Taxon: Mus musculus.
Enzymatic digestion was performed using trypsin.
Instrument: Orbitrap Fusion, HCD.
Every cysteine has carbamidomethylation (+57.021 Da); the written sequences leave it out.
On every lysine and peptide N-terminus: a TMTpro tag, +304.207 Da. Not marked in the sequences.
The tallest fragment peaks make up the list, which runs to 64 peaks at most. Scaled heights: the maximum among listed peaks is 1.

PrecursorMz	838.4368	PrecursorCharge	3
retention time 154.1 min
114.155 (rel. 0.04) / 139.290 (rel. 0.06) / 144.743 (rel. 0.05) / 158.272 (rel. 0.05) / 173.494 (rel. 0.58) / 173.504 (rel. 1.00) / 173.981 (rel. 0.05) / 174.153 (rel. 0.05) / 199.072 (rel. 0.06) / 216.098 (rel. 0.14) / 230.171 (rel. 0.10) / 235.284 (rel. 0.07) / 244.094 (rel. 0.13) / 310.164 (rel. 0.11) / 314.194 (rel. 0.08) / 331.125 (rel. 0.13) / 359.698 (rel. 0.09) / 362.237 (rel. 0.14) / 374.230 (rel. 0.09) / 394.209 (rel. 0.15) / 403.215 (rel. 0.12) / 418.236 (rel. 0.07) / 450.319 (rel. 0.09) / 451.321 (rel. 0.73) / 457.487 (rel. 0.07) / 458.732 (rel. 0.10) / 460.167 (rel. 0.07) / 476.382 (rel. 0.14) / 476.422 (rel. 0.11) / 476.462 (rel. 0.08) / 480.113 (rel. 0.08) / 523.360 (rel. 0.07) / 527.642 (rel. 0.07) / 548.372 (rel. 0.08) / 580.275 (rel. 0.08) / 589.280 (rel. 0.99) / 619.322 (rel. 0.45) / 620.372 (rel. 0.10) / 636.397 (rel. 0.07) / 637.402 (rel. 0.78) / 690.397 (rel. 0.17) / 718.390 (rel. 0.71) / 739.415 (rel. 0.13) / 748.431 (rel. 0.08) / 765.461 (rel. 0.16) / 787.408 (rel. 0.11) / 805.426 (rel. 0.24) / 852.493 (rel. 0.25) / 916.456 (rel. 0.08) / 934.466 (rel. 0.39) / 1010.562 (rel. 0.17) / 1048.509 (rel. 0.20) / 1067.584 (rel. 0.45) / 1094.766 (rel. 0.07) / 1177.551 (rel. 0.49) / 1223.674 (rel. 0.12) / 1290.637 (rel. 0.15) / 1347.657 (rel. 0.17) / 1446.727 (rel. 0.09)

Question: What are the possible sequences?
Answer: GPCVSENELGVGGTSQWK (almost certain)

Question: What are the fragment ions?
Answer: y1 451.321; y2 637.402; y3 765.461; y4 852.493; y6 1010.562; y7 1067.584; y9 1223.674; b1 362.237; b3 619.322; b4 718.390; b5 805.426; b6 934.466; b7 1048.509; b8 1177.551; b9 1290.637; b10 1347.657; b11 1446.727; y2-NH3 620.372; y3-NH3 748.431; y4-NH3 2+ 418.236; b5-H2O 787.408; b6-H2O 916.456; a4 690.397; internal-SQ 216.098; internal-EN 244.094; internal-SEN 331.125; internal-SENE 460.167

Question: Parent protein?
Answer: Protein transport protein Sec23B (Sec23b, Q9D662), residues 432 to 449.